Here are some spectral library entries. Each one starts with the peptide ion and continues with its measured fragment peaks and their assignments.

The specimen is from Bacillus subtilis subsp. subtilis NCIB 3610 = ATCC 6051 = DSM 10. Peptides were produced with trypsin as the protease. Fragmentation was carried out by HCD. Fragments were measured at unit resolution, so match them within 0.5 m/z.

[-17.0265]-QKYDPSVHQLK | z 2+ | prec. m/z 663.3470
222.12	6	b2-H2O
223.05	3	?
240.21	17	b2
241.18	4	?
242.12	3	?
260.18	7	y2
266.10	7	?
267.17	2	?
272.20	2	?
276.06	4	?
310.12	2	?
352.18	3	?
355.17	7	?
356.14	2	?
368.14	3	?
369.16	8	?
370.20	3	?
371.19	7	y3-NH3
372.13	2	y3-NH3 13C
375.23	4	a3
376.16	3	?
379.00	2	?
385.33	16	b3-H2O
386.22	100	b3-NH3
387.06	3	b3-NH3 13C
388.19	3	y3
389.22	4	?
403.18	8	b3
404.22	5	?
405.12	11	y7^2+
421.30	4	?
422.32	2	?
435.24	2	?
438.21	2	?
490.18	3	a4
500.28	2	b4-H2O
518.18	20	b4
519.23	12	?
520.35	2	?
525.28	10	y4
526.19	5	?
532.13	2	?
534.17	3	?
549.17	4	?
550.18	5	?
551.12	2	?
632.29	2	?
645.16	2	?
646.21	4	?
647.21	6	?
655.04	3	?
711.33	3	y6
712.41	2	?
791.26	2	?
792.35	2	?
802.25	3	?
808.31	15	y7
809.34	25	?
810.34	5	?
828.71	2	?
923.39	2	?
924.40	5	?
939.40	3	?
1087.66	3	?
Estimated probability: 99%

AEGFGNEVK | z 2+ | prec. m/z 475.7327
201.13	31	b2
225.19	4	?
226.22	13	?
239.23	3	?
243.17	4	?
244.22	35	?
245.14	3	?
246.23	14	y2
258.16	12	b3
284.12	3	?
301.25	10	?
316.15	4	?
345.97	5	?
347.45	6	?
352.22	3	?
354.90	9	?
357.23	9	y3-H2O
359.20	3	?
375.25	5	y3
377.14	5	?
380.48	5	?
400.14	4	?
401.38	3	?
410.17	7	?
414.95	4	?
423.84	13	?
437.21	6	?
445.52	9	?
448.21	3	?
458.54	17	?
460.37	3	?
463.19	3	?
465.25	8	?
467.10	11	?
470.21	5	?
472.38	5	?
481.26	4	?
487.12	3	?
488.11	5	?
489.18	6	y4
505.15	7	?
529.27	3	y5-NH3
546.25	39	y5
547.40	9	y5 13C
556.96	3	?
559.21	11	b6-NH3
571.27	6	?
576.21	9	b6
577.19	5	?
587.22	5	?
594.22	7	?
604.22	5	?
616.17	5	?
656.87	3	?
690.25	5	?
693.26	12	y6
694.27	3	y6 13C
707.28	7	?
708.37	13	?
733.27	4	?
750.26	100	y7
751.32	25	y7 13C
861.35	6	y8-H2O
879.34	5	y8
Estimated probability: 99%

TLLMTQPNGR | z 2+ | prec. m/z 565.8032
204.16	13	?
214.13	18	y2-H2O
215.14	81	b2
216.10	11	?
217.17	18	?
231.07	9	?
233.12	100	?
234.04	34	?
235.13	18	?
240.20	21	?
243.12	9	?
244.04	14	?
245.03	10	?
261.13	35	?
265.14	9	?
294.12	9	?
305.22	21	?
328.18	30	b3
329.15	11	?
346.08	12	y3
352.22	9	?
365.15	13	?
372.34	9	?
393.29	9	?
407.10	12	?
424.19	11	?
425.17	11	?
426.14	10	?
434.02	9	?
435.21	9	?
443.22	59	y4
449.64	12	?
459.33	10	?
521.15	12	?
534.23	10	?
537.10	12	?
538.26	9	?
540.18	9	?
549.18	15	?
554.17	10	?
556.82	11	parent-H2O^2+
560.16	10	?
571.23	18	y5
608.30	51	?
611.27	22	?
634.78	10	?
653.24	13	?
663.43	11	?
672.24	62	y6
673.21	14	y6 13C
707.26	26	?
708.34	10	?
710.28	13	?
717.29	13	?
718.32	9	?
719.86	14	?
792.33	15	?
803.35	64	y7
870.31	74	?
871.35	24	?
916.38	64	y8
917.62	15	?
936.42	16	?
1061.49	9	?
Estimated probability: 99%